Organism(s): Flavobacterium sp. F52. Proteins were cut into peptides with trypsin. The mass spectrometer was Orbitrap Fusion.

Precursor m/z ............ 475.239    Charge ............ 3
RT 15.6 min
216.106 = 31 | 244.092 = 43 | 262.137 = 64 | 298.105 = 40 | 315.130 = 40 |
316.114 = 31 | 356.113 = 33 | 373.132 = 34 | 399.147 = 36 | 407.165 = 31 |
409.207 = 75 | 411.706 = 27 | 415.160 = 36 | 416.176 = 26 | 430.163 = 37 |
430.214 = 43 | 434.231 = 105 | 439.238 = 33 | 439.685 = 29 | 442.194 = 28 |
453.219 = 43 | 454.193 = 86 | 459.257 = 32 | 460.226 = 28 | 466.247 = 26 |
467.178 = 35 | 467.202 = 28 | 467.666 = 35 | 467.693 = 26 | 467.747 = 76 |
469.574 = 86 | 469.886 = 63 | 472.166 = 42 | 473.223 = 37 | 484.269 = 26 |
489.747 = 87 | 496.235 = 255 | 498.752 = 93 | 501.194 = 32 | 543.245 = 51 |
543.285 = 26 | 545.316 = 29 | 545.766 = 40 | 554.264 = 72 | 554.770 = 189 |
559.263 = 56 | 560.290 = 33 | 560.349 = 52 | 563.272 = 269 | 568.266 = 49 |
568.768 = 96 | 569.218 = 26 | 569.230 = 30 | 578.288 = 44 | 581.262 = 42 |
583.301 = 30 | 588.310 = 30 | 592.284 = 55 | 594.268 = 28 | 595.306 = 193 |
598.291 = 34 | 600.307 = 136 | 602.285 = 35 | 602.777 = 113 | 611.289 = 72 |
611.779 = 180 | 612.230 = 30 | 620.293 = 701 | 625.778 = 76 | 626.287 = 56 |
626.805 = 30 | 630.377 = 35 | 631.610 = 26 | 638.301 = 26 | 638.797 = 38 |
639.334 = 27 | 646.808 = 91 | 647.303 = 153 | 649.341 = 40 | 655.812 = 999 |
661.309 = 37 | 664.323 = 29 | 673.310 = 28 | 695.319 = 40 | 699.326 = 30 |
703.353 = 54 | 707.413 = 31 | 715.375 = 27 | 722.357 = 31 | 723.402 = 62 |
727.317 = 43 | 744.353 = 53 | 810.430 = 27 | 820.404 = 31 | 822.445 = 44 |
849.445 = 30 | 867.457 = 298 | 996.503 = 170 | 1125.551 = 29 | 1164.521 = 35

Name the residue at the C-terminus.
Lysine, written K.

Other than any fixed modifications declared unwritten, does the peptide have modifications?
No, none to report.

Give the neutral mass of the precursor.
1422.695 Da [(m/z − 1.00728) × 3].

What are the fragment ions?
244.092 is NE internal, 262.137 is y2, 298.105 is EEG-H2O internal, 315.130 is ANE internal, 316.114 is EEG internal, 373.132 is NEE internal, 409.207 is y3, 434.231 is y8^2, 489.747 is y9-H2O^2, 496.235 is y4, 498.752 is y9^2, 554.264 is y10-H2O^2, 563.272 is y10^2, 595.306 is y5, 611.289 is y11-H2O^2, 611.779 is y11-NH3^2, 620.293 is y11^2, 646.808 is y12-H2O^2, 647.303 is y12-NH3^2, 655.812 is y12^2, 723.402 is y6, 810.430 is y7, 849.445 is y8-H2O, 867.457 is y8, 996.503 is y9

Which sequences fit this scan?
1) LANEEGSKVSFDK 0.99